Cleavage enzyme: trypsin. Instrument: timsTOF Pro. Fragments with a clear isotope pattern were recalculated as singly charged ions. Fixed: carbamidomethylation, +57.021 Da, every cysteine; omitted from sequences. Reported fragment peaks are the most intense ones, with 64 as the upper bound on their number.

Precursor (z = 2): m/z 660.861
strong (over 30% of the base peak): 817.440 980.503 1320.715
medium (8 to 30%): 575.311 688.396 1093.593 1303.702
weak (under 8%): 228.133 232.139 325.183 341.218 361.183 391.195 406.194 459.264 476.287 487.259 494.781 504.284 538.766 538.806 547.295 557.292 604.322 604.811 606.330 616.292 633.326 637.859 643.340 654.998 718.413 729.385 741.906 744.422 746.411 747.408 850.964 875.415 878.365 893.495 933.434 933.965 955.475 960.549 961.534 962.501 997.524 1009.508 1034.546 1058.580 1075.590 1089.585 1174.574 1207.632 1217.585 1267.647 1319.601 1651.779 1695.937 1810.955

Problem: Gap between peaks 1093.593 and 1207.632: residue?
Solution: The match is asparagine (N): gap 114.039, residue mass 114.043.

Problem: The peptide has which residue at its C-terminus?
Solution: Arginine, symbol R.

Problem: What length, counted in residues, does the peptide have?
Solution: 10 residues in total.

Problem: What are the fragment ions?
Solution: 1320.72 -> p | 980.50 -> y7 | 817.44 -> y6 | 1093.59 -> y8 | 688.40 -> y5 | 575.31 -> y4 | 547.30 -> y8^2 | 341.22 -> b3 | 361.18 -> y3 | 633.33 -> b5 | 487.26 -> b4-NH3 | 746.41 -> b6 | 228.13 -> b2 | 1207.63 -> y9 | 718.41 -> a6 | 616.29 -> b5-NH3 | 504.28 -> b4 | 476.29 -> a4 | 960.55 -> b7 | 729.39 -> b6-NH3 | 1089.59 -> b8 | 604.32 -> y9^2 | 391.20 -> internal NLY | 962.50 -> y7-H2O | 1075.59 -> y8-H2O | 232.14 -> y2

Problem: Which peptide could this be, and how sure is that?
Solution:
1) LNLYELK[+86.0368]EGR, 0.90

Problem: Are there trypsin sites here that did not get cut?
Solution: None were missed.

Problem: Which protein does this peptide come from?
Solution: Proteasome subunit beta type-3 (Psmb3, Q9R1P1), residues 71 to 80.